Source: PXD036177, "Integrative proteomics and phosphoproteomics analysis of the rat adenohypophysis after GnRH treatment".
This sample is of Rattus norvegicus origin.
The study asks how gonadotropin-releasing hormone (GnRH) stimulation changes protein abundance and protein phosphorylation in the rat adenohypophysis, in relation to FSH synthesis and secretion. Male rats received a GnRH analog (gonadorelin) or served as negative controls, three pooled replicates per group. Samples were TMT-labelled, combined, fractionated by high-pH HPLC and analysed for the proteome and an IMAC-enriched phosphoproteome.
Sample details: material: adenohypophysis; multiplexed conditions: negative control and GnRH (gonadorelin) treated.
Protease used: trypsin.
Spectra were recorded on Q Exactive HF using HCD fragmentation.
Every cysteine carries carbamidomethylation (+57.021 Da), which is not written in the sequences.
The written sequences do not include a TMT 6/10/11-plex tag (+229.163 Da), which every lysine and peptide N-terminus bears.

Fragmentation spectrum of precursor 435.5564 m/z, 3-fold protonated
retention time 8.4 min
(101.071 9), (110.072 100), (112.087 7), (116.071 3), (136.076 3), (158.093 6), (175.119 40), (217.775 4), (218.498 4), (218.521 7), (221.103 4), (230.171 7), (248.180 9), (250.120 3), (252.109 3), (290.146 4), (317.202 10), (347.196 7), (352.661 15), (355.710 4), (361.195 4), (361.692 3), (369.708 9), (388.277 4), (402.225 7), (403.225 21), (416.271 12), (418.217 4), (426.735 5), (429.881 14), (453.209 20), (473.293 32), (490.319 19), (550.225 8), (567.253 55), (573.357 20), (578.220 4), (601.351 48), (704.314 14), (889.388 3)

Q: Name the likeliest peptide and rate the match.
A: {"SVGQHNYDR": "almost certain, 99%"}

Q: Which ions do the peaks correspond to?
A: 110.07 immonium H, 567.25 y4, 601.35 b4, 175.12 y1, 473.29 b3, 453.21 y3, 573.36 a4, 352.66 y5^2+, 429.88 precursor-NH3^3+, 704.31 y5, 416.27 b2, 317.20 b1, 369.71 b5^2+, 101.07 immonium Q, 550.23 y4-NH3, 230.17 cleaved tag, 112.09 immonium R-NH3, 158.09 y1-NH3, 426.74 b6^2+, 388.28 a2, 418.22 b6-NH3^2+, 290.15 y2, 361.20 b5-NH3^2+, 136.08 immonium Y, 252.11 internal-HN, 889.39 y7

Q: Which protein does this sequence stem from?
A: Voltage-dependent calcium channel subunit alpha-2/delta-1 (Cacna2d1, P54290), residues 387 to 395.